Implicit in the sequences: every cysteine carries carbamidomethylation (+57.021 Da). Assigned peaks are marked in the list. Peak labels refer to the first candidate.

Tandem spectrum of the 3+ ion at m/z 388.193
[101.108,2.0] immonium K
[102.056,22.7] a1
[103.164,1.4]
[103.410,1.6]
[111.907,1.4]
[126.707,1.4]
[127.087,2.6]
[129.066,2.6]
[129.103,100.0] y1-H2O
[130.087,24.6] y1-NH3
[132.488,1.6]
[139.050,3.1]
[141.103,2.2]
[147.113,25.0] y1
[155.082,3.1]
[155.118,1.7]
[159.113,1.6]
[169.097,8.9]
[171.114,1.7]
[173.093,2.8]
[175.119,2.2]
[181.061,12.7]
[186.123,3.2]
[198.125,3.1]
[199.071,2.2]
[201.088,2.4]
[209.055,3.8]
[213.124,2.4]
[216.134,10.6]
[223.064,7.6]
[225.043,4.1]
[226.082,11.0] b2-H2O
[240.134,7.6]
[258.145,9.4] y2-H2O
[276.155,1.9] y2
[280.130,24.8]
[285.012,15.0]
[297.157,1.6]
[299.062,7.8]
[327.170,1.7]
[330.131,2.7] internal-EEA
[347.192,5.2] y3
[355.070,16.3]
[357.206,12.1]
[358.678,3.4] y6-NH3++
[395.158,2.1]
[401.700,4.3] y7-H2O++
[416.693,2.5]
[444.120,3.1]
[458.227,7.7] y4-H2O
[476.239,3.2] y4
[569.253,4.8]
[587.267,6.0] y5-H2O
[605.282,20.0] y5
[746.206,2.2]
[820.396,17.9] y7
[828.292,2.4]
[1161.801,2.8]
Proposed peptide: ENVSKEEAEK
ID confidence: confident
PTMs: none
Bond coverage: 6 of 9
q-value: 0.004
Observed mass: 1161.557 Da
Stretches of unproven order: E1-V3, S4-K5

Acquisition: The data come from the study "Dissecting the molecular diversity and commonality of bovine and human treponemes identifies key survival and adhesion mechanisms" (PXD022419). Experimental condition: material: cell pellet. Enzyme: trypsin. Analysis was carried out on Q Exactive.